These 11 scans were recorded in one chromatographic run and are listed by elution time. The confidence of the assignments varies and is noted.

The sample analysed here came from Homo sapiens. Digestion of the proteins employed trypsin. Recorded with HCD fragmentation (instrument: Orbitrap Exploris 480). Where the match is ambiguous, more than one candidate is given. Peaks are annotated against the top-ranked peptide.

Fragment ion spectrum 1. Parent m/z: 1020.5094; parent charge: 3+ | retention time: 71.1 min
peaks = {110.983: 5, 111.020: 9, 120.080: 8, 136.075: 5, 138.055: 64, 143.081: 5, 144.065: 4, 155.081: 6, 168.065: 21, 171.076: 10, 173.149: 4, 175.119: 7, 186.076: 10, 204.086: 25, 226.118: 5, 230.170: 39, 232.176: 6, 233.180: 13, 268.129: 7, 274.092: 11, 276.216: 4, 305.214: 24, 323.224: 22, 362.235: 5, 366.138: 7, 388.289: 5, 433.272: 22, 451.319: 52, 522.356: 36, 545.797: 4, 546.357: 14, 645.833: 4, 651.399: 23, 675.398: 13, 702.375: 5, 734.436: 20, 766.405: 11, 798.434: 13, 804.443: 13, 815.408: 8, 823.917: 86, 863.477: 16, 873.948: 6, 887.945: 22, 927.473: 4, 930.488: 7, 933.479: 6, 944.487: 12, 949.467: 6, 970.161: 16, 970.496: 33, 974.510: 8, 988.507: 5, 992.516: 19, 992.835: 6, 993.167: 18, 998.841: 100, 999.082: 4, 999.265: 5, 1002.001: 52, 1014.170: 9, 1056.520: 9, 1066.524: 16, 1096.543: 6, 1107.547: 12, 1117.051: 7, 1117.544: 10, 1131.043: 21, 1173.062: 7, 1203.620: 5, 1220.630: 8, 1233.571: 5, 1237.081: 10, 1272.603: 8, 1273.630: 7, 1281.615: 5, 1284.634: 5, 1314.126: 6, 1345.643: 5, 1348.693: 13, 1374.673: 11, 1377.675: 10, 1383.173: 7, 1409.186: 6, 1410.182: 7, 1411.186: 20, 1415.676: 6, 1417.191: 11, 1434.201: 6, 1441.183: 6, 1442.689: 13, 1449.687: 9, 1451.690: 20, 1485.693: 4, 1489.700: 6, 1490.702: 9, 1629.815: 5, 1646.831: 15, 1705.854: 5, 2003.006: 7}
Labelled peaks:
998.84 → prec-CH4SO+++
823.92 → b11++
451.32 → y1
1002.00 → b14++
522.36 → y2
305.21 → tag ion
651.40 → y3
433.27 → b1
887.95 → b12++
1131.04 → b16++
734.44 → y4-CH4SO
992.52 → y6-CH4SO
863.48 → y5-CH4SO
1066.52 → b15++
1646.83 → b11
546.36 → b2
1348.69 → y9-CH4SO
798.43 → y4
675.40 → b3
804.44 → b4
1107.55 → y7-CH4SO
944.49 → b13++
766.41 → b10++
1014.17 → prec-H2O+++
1056.52 → y6
815.41 → b11-NH3++
1220.63 → y8-CH4SO
1273.63 → b8-NH3
2003.01 → b14
933.48 → b5
1629.82 → b11-NH3
1203.62 → b7
702.38 → b9++
1284.63 → y8
645.83 → b8++
927.47 → y5
Top hit: [TMTpro]-QLEEERNSLQDQLDEEM[Oxidation]EAK[TMTpro] at M+1
Confidence: very strong
Calculated monoisotopic mass: 3057.5058 Da

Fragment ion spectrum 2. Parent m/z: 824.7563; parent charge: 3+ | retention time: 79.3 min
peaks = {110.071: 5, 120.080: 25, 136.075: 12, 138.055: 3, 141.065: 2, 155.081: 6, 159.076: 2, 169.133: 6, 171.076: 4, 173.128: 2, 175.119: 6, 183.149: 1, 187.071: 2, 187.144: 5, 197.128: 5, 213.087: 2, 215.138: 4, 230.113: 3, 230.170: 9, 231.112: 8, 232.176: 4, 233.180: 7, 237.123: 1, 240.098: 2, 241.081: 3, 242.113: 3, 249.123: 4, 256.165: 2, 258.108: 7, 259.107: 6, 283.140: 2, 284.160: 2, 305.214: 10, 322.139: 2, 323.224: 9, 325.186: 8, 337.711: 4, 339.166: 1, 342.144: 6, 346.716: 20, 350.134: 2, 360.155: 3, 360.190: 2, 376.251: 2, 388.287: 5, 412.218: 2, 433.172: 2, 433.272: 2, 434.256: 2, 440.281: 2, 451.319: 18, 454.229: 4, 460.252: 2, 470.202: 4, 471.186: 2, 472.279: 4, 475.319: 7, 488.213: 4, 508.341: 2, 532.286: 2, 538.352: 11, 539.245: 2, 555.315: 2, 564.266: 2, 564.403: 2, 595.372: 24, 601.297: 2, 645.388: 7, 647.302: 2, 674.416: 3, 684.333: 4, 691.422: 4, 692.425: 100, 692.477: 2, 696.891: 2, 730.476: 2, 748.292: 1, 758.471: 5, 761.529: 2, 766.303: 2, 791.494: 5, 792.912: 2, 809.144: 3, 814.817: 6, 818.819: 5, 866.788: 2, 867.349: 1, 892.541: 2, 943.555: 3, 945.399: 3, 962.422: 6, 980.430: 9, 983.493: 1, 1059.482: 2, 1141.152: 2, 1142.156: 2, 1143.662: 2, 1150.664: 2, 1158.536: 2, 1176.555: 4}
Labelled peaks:
692.43 → y4
120.08 → imm. F
595.37 → y3
346.72 → y4++
451.32 → y1
136.08 → imm. Y
538.35 → y2
305.21 → tag ion
980.43 → b10
325.19 → internal-PVQ
231.11 → internal-FT-H2O
258.11 → internal-QE
155.08 → internal-PG
962.42 → b10-H2O
791.49 → y5
187.14 → a2
197.13 → b2-H2O
337.71 → y4-H2O++
215.14 → b2
1176.56 → b12
454.23 → internal-PVQE
249.12 → internal-FT
674.42 → y4-H2O
230.11 → internal-QE-CO
242.11 → internal-PGS
892.54 → y6
360.19 → b3-H2O
647.30 → b6-H2O
141.07 → internal-TG-H2O
187.07 → internal-GE
322.14 → internal-TYG
564.27 → b5
1158.54 → b12-H2O
412.22 → internal-SPVQ
240.10 → internal-QE-H2O
159.08 → internal-TG
350.13 → internal-YGE
284.16 → internal-SPV
601.30 → internal-PVQEF
1059.48 → b11-H2O
Top hit: ITYGETGGNSPVQEFTVPGSK[TMTpro]
Confidence: very strong
Calculated monoisotopic mass: 2471.2505 Da

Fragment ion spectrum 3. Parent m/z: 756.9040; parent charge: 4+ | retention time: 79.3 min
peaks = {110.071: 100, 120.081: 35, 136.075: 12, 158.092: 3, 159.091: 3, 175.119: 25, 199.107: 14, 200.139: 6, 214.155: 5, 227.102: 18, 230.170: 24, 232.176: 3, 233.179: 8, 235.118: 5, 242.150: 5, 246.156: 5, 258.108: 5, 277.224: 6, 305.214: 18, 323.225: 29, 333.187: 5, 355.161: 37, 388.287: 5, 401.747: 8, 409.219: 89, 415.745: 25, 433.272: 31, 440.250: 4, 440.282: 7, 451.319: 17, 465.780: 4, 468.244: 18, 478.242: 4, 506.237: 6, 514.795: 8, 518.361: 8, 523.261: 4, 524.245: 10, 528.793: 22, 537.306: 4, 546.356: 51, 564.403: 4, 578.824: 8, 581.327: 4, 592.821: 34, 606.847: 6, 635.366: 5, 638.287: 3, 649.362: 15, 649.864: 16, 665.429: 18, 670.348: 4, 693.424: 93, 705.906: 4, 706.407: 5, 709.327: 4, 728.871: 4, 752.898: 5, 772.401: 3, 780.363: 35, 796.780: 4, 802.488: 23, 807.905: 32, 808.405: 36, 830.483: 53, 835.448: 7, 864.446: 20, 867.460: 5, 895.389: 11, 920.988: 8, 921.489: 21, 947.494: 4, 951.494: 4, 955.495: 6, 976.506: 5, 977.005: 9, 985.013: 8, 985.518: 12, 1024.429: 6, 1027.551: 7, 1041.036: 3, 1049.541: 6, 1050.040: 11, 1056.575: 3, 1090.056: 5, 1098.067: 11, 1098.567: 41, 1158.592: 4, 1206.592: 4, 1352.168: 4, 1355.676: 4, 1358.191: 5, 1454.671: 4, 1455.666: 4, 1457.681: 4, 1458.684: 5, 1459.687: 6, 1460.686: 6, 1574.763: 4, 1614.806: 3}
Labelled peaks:
110.07 → imm. H
693.42 → b3
409.22 → y3
830.48 → b4
546.36 → b2
355.16 → internal-PEQ
808.41 → y12++ 13C
780.36 → y7
120.08 → imm. F
592.82 → b7++
807.91 → y12++
433.27 → b1
415.75 → b4++
175.12 → y1
802.49 → a4
528.79 → b6++
864.45 → y13++
227.10 → internal-PE
305.21 → tag ion
468.24 → internal-PEQL
665.43 → a3
649.86 → b8++ 13C
649.36 → b8++
199.11 → internal-PE-CO
985.52 → y15++ 13C
136.08 → imm. Y
1098.07 → y17++
895.39 → y8
1050.04 → y16++ 13C
524.25 → y4
977.01 → y15-NH3++ 13C
920.99 → y14++
985.01 → y15++
518.36 → a2
1024.43 → y9
1049.54 → y16++
506.24 → y4-H2O
235.12 → internal-HP
258.11 → internal-EQ
976.51 → y15-NH3++
246.16 → y2
214.16 → internal-QL-CO
706.41 → b9++ 13C
242.15 → internal-QL
709.33 → y6
728.87 → y10++
581.33 → internal-PEQLI
705.91 → b9++
638.29 → y5
158.09 → y1-NH3
1614.81 → y12
1056.58 → b6
Top hit: [TMTpro]-QLFHPEQLITGK[TMTpro]EDAANN[Deamidated]YAR
Confidence: weak
Other candidates: [TMTpro]-QLFHPEQLITGK[TMTpro]EDAAN[Deamidated]NYAR - weak

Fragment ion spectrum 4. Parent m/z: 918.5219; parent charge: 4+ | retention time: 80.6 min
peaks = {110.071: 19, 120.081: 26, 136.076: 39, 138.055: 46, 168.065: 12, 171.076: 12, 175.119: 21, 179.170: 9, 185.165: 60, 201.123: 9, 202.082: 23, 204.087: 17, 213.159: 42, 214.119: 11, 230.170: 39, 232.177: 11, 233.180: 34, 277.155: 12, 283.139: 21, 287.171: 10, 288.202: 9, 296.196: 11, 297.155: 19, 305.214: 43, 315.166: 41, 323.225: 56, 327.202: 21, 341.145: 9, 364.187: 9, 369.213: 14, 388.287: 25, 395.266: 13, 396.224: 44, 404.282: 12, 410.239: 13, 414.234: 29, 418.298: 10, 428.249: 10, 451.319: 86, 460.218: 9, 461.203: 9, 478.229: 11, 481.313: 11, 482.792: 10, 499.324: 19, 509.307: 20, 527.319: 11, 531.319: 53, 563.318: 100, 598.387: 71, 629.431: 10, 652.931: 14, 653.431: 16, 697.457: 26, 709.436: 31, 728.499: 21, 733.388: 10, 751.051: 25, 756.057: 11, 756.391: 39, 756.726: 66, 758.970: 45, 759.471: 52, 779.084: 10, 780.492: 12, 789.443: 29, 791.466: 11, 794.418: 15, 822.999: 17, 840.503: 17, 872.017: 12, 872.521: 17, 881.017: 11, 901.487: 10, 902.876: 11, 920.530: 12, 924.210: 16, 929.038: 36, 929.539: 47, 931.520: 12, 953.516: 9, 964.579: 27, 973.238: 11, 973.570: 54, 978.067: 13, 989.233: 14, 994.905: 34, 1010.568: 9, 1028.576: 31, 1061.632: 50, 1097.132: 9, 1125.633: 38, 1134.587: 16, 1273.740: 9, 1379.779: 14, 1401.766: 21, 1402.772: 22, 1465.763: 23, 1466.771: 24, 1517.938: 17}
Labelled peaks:
563.32 → y7++
451.32 → y1
598.39 → y2
185.17 → a2
531.32 → y7-CH4SO++
1061.63 → y7-CH4SO
396.22 → b4-H2O
305.21 → tag ion
213.16 → b2
315.17 → internal-NSL
136.08 → imm. Y
1125.63 → y7
1028.58 → y6
414.23 → b4
789.44 → internal-PDGSK[TMTpro]
964.58 → y6-CH4SO
120.08 → imm. F
697.46 → y3
1466.77 → y10 13C
1465.76 → y10
1402.77 → y10-CH4SO 13C
728.50 → internal-PVK[TMTpro]V
1401.77 → y10-CH4SO
327.20 → b3
509.31 → b5-H2O
297.16 → internal-NSL-H2O
499.32 → a5
931.52 → y5
780.49 → y4-CH4SO
478.23 → internal-NSLY
527.32 → b5
733.39 → y10++
629.43 → internal-K[TMTpro]PV
1097.13 → y14++
341.15 → internal-PEN
1010.57 → y6-H2O
364.19 → internal-SLY
Top hit: LVNSLYPDGSK[TMTpro]PVK[TMTpro]VPENPPSM[Oxidation]VFK[TMTpro]
Confidence: very strong
Calculated monoisotopic mass: 3670.0626 Da

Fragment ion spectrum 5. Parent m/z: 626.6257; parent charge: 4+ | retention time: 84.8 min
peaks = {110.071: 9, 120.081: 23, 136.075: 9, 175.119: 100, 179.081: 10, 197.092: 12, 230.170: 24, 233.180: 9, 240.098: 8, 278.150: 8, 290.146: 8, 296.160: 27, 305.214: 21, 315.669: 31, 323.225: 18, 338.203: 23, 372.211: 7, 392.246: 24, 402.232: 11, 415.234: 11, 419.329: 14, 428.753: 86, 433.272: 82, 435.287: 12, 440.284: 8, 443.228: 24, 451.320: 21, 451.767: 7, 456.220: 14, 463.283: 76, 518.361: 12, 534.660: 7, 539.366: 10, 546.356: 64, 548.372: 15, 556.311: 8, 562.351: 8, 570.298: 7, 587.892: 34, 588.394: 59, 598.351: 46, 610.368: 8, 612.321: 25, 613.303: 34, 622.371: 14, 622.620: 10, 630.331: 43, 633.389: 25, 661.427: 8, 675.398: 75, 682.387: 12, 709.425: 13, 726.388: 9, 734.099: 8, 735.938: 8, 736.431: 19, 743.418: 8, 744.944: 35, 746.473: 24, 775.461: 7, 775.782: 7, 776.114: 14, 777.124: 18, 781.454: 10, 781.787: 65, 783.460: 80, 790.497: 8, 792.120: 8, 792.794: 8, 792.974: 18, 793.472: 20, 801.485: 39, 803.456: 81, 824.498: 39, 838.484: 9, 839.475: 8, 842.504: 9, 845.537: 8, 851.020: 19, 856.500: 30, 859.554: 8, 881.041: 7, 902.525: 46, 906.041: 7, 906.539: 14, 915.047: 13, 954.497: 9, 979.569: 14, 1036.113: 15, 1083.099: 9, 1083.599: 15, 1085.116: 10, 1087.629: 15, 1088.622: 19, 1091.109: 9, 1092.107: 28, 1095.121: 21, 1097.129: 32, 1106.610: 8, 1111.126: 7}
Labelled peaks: -
Top hit: unidentified

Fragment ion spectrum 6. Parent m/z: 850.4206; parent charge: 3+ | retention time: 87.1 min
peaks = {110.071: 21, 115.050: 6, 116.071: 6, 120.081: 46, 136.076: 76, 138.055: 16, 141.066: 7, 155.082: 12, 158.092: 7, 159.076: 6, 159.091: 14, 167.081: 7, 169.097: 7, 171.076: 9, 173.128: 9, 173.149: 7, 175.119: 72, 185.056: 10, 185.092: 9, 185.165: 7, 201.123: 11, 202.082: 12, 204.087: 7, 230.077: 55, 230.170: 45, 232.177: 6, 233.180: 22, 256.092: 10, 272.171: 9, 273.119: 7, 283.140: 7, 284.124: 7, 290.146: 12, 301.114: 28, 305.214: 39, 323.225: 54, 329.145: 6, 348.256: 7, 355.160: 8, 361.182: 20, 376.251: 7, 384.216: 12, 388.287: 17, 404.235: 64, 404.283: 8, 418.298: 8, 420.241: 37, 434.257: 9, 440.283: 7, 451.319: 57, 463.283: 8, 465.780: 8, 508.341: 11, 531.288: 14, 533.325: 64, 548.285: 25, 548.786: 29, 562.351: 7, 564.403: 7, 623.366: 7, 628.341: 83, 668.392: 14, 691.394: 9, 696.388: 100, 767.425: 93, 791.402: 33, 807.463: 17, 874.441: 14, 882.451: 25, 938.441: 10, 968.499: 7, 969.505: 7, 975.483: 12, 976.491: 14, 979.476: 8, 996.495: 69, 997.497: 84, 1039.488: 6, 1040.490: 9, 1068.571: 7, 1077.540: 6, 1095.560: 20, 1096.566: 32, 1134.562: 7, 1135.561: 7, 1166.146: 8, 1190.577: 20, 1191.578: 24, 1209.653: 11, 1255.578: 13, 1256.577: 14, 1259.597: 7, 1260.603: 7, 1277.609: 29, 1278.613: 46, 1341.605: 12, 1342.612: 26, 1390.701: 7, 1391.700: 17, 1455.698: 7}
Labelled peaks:
696.39 → b3
767.43 → b4
997.50 → b6 13C
628.34 → y6
136.08 → imm. Y
175.12 → y1
996.50 → b6
533.33 → b2
1278.61 → y13-CH4SO 13C
305.21 → tag ion
420.24 → b1
791.40 → y7
1277.61 → y13-CH4SO
301.11 → internal-AN[Deamidated]N
882.45 → b5
1191.58 → y12-CH4SO 13C
361.18 → y3
1095.56 → b7
1190.58 → y12-CH4SO
1391.70 → b11-H2O
874.44 → y8-CH4SO
668.39 → a3
976.49 → y9-CH4SO 13C
531.29 → y5
202.08 → internal-SGG
290.15 → y2
975.48 → y9-CH4SO
1341.61 → y13
938.44 → y8
979.48 → b6-NH3
158.09 → y1-NH3
969.51 → a6 13C
273.12 → y2-NH3
968.50 → a6
1390.70 → y14-CH4SO
1039.49 → y9
329.15 → internal-N[Deamidated]NV
Top hit: [TMTpro]-DLYAN[Deamidated]NVLSGGTTM[Oxidation]YPGIADR
Confidence: strong
Calculated monoisotopic mass: 2548.2440 Da

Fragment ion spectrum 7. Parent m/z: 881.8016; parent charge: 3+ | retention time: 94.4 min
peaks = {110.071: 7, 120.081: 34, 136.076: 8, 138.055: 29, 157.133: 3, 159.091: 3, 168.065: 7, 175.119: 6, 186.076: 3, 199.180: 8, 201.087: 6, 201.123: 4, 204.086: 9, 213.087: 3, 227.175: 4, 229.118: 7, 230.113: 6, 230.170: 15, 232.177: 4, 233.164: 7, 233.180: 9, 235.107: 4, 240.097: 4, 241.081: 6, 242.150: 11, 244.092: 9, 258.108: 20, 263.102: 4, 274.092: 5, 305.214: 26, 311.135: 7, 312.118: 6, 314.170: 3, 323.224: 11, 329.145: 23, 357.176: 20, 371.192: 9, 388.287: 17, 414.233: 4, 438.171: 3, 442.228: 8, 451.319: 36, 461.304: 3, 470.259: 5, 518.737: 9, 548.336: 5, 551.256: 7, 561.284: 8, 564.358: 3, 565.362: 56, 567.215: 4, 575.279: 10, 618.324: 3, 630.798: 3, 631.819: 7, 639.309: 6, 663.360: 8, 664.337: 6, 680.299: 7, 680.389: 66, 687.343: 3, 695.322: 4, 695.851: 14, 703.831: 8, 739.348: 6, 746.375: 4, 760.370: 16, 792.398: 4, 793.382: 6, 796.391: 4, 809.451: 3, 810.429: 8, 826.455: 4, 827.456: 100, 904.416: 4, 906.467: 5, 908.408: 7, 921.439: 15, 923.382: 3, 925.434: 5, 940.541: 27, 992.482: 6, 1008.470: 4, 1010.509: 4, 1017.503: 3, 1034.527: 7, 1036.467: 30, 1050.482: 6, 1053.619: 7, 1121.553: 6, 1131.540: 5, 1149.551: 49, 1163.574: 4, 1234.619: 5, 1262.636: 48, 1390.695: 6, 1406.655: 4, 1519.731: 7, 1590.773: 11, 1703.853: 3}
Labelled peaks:
827.46 → y4
680.39 → y3
565.36 → y2
1149.55 → b10
1262.64 → b11
451.32 → y1
120.08 → imm. F
1036.47 → b9
940.54 → y5
305.21 → tag ion
329.15 → internal-QEA
357.18 → b3
258.11 → internal-QE
760.37 → b13++
695.85 → b12++
242.15 → internal-QL
1590.77 → b14
575.28 → b10++
244.09 → internal-DQ
371.19 → internal-QLE
518.74 → b9++
199.18 → internal-LI-CO
663.36 → y3-NH3
442.23 → internal-IQEA
810.43 → y4-NH3
110.07 → imm. H
229.12 → b2
908.41 → b8
1053.62 → y6
631.82 → b11++
1519.73 → b13
311.14 → internal-QEA-H2O
201.09 → internal-EA
1121.55 → a10
1390.70 → b12
230.11 → internal-QE-CO
1131.54 → b10-H2O
470.26 → b4
548.34 → y2-NH3
201.12 → a2
235.11 → internal-FD-CO
227.18 → internal-LI
263.10 → internal-FD
414.23 → y4++
1008.47 → a9
240.10 → internal-QE-H2O
1703.85 → b15
809.45 → y4-H2O
314.17 → internal-EAL
687.34 → b12-NH3++
438.17 → internal-GDHQ
Top hit: IDQLEGDHQLIQEALIFDNK[TMTpro]
Confidence: very strong
Calculated monoisotopic mass: 2642.3876 Da

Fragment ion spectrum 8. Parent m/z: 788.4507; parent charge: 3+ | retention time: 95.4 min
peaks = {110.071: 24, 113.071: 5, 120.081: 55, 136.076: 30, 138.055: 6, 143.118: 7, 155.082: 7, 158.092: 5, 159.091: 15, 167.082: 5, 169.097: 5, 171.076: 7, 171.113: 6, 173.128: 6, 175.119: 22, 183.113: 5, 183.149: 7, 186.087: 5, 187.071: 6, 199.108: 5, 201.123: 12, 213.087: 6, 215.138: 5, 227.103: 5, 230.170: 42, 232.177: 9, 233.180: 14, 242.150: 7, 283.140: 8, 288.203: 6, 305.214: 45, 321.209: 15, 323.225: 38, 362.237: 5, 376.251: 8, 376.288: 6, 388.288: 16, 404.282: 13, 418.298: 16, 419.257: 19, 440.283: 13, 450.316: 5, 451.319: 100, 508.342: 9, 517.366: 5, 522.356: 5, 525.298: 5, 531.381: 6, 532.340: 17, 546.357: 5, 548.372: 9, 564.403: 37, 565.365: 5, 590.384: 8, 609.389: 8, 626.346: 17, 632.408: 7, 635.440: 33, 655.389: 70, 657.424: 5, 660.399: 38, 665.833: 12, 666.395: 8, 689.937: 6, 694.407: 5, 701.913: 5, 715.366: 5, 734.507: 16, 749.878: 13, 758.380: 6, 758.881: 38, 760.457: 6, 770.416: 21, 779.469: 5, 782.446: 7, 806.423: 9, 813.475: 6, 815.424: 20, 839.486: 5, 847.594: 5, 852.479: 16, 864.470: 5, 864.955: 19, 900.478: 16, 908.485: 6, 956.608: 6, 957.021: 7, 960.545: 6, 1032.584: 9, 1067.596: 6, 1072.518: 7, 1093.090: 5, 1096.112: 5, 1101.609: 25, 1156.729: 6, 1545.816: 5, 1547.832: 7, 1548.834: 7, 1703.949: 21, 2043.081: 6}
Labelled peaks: -
Top hit: unidentified

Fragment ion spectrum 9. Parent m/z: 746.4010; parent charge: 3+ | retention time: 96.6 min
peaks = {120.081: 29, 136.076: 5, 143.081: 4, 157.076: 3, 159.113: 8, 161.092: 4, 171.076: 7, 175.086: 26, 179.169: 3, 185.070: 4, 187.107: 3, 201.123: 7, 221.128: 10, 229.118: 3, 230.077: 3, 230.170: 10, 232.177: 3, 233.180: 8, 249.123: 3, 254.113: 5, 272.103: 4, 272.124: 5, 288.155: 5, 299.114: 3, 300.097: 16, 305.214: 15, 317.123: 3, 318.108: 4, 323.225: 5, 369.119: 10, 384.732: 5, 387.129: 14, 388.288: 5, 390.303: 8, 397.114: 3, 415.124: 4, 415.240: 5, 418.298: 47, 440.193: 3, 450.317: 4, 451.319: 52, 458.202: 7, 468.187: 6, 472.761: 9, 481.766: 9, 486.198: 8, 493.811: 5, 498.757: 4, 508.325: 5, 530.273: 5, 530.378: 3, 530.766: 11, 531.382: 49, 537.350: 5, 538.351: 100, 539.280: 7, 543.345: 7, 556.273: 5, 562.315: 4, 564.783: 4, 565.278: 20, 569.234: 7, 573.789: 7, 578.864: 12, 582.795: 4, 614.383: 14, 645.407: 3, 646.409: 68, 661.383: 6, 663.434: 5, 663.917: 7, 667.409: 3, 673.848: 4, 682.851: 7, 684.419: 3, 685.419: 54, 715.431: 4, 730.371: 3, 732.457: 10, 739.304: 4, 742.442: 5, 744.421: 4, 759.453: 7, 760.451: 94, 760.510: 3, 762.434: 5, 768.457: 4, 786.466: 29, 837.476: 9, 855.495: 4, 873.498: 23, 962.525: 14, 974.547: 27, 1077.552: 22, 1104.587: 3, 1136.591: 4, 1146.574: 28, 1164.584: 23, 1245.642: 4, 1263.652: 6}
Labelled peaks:
538.35 → y2
760.45 → b4
646.41 → b3
685.42 → y3
451.32 → y1
531.38 → b2
418.30 → b1
786.47 → y4
120.08 → imm. F
1146.57 → b7-H2O
974.55 → y6
1164.58 → b7
873.50 → y5
1077.55 → b6
305.21 → tag ion
962.53 → b5
732.46 → a4
221.13 → internal-TF-CO
390.30 → a1
159.11 → internal-SV-CO
201.12 → internal-VT
1263.65 → b8
384.73 → y4-H2O++
742.44 → b4-H2O
288.16 → internal-SVT
1245.64 → b8-H2O
768.46 → y4-H2O
1136.59 → a7
318.11 → internal-W[Oxidation]D
855.50 → y5-H2O
730.37 → y10-H2O++
230.08 → internal-DN
317.12 → internal-NW[Oxidation]
229.12 → internal-LD
249.12 → internal-TF
187.11 → internal-SV
667.41 → y3-H2O
Top hit: [TMTpro]-LLDNW[Oxidation]DSVTSTFSK[TMTpro]
Confidence: strong
Calculated monoisotopic mass: 2236.1873 Da

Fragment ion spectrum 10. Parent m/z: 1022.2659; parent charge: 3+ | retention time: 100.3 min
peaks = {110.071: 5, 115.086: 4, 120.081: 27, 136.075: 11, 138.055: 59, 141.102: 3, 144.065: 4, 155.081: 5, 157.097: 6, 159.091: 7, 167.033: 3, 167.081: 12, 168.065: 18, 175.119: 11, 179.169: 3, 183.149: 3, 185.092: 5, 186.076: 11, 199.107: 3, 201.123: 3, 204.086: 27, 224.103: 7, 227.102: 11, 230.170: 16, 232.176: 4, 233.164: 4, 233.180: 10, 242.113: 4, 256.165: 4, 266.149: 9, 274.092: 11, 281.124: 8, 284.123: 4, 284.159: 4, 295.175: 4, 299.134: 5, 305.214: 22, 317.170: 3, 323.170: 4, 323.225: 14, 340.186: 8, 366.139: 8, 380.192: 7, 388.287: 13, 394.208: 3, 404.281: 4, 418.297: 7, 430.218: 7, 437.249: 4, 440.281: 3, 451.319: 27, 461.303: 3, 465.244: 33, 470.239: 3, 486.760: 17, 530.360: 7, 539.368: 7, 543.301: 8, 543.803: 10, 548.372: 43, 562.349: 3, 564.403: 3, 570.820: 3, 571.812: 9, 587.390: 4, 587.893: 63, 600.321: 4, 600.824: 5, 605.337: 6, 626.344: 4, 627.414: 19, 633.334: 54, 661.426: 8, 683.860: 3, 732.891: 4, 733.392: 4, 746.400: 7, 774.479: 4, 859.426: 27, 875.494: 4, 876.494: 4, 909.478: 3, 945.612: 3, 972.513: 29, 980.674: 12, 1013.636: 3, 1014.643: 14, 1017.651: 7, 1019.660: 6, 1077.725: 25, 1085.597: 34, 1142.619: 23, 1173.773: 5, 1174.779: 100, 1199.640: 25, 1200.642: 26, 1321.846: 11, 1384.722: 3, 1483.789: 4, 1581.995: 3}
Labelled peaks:
1174.78 → y5
587.89 → y5++
633.33 → b3
548.37 → y2
1085.60 → b7
465.24 → b1
972.51 → b6
451.32 → y1
120.08 → imm. F
859.43 → b5
1200.64 → b9 13C
1077.73 → y4
1199.64 → b9
1142.62 → b8
305.21 → tag ion
627.41 → internal-PPK[TMTpro]
980.67 → y3
167.08 → internal-PS-H2O
227.10 → internal-PE
1321.85 → y6
266.15 → internal-PAP
661.43 → y6++
340.19 → internal-PEL
224.10 → internal-GPS-H2O
530.36 → y2-H2O
539.37 → y4++
605.34 → a3
157.10 → internal-PS-CO
299.13 → internal-GGPS
185.09 → internal-PS
155.08 → internal-GP
284.16 → internal-PSV
242.11 → internal-GPS
774.48 → internal-FPPK[TMTpro]
437.25 → a1
199.11 → internal-PE-CO
1582.00 → y8
Top hit: [TMTpro]-C[Carbamidomethyl]PAPELLGGPSVFLFPPK[TMTpro]PK[TMTpro] at M+1
Confidence: very strong
Calculated monoisotopic mass: 3062.7813 Da

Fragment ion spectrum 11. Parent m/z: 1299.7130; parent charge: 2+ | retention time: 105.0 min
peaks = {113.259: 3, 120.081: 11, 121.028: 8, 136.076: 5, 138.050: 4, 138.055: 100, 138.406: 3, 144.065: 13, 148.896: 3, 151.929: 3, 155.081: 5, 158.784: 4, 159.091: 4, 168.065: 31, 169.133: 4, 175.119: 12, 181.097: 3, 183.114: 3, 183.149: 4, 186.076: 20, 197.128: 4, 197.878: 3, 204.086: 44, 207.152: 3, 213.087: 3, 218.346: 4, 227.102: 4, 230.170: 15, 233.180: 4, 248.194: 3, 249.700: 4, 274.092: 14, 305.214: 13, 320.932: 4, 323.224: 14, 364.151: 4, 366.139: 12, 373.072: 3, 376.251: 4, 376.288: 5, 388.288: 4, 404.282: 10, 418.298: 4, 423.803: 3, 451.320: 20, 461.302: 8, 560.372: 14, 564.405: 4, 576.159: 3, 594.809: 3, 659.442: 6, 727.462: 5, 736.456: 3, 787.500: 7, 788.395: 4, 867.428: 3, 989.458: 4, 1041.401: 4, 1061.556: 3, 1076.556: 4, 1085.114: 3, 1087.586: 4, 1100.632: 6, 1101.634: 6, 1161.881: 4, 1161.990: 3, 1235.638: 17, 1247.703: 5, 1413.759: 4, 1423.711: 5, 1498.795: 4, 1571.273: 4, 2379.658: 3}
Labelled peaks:
451.32 → y1
560.37 → b3
305.21 → tag ion
120.08 → imm. F
404.28 → b1
461.30 → b2
787.50 → b5
659.44 → b4
1101.63 → y6 13C
1100.63 → y6
136.08 → imm. Y
1247.70 → y7
727.46 → y3
376.29 → a1
564.41 → y2
Top hit: [TMTpro]-VGVVQFSN[Deamidated]DVFPEFYLK[TMTpro] at M+1
Confidence: moderate
Other candidates: [TMTpro]-VGVVQFSNDVFPEFYLK[TMTpro] at M+2 - very weak